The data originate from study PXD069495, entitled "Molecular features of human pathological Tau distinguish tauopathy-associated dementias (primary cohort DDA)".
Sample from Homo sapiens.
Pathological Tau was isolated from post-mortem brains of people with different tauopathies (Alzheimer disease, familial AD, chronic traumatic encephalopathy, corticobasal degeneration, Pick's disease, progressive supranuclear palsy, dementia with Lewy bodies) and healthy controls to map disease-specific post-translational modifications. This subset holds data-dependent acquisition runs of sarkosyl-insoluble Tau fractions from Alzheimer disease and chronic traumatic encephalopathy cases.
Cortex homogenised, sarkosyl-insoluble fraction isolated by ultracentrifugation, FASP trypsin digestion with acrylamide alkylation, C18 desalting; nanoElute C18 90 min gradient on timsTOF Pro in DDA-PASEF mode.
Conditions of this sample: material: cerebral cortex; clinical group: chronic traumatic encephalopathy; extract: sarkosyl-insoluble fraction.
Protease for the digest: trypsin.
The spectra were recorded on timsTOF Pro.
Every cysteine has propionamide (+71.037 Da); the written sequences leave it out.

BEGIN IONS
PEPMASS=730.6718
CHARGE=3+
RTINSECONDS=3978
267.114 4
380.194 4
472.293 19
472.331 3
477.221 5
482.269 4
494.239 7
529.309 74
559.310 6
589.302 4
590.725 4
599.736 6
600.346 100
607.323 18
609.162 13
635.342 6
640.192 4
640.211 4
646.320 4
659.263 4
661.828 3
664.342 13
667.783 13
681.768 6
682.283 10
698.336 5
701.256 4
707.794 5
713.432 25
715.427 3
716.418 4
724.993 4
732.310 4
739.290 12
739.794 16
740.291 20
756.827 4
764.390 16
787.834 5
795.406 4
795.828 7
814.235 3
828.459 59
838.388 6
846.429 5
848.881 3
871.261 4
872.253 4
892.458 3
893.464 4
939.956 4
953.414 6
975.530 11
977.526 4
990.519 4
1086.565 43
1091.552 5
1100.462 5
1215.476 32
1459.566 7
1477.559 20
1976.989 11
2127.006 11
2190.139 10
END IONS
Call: EHINLGCDM[Oxidation]DFDIAGPSIR (secure, 99%)
Modifications: oxidation on M9
Share of listed intensity explained: 66%
Protein: Non-selective voltage-gated ion channel VDAC1 (VDAC1, P21796)
Residues: 121-139
Taxon: Homo sapiens
Precursor neutral mass: 2188.994 Da
Peak annotations: 472.293 = y_4, 529.309 = y_5, 600.346 = y_6, 713.432 = y_7, 828.459 = y_8, 975.530 = y_9, 848.881 = y_15^2+, 380.194 = b_3, 494.239 = b_4, 607.323 = b_5, 664.342 = b_6, 838.388 = b_7, 953.414 = b_8, 1100.462 = b_9, 1215.476 = b_10, 681.768 = b_11^2+, 1477.559 = b_12, 739.290 = b_12^2+, 795.828 = b_13^2+, 589.302 = b_5-H2O, 599.736 = b_10-NH3^2+, 1459.566 = b_12-H2O, 724.993 = parent-NH3^3+, 739.794 = b_12^2+ isotope, 740.291 = b_12^2+ 2nd isotope